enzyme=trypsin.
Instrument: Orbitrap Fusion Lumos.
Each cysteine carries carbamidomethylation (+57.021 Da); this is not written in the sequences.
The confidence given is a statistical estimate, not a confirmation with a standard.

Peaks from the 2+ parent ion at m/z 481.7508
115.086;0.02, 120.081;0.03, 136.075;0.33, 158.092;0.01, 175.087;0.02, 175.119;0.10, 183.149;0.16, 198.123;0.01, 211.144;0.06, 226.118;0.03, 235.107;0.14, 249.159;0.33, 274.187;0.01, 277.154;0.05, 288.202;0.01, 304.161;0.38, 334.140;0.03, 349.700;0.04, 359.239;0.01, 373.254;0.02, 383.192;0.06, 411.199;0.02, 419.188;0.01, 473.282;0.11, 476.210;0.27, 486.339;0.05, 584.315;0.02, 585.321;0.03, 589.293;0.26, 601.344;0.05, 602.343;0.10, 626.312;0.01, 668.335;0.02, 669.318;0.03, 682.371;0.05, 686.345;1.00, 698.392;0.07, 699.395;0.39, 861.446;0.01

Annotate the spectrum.
m/z 175.119: y1+
m/z 304.161: y2+
m/z 419.188: y3+
m/z 476.210: y4+
m/z 589.293: y5+
m/z 686.345: y6+
m/z 277.154: b2+
m/z 158.092: y1-NH3+
m/z 668.335: y6-H2O+
m/z 669.318: y6-NH3+
m/z 249.159: a2+
m/z 183.149: internal-LP-CO
m/z 211.144: internal-LP
m/z 383.192: internal-PLGD
m/z 136.075: Imm-Y

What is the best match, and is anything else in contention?
YLPLGDER (prob. 0.99)

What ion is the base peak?
mz=686.345; ion=y6+; description=the last 6 residues (PLGDER), charge 1+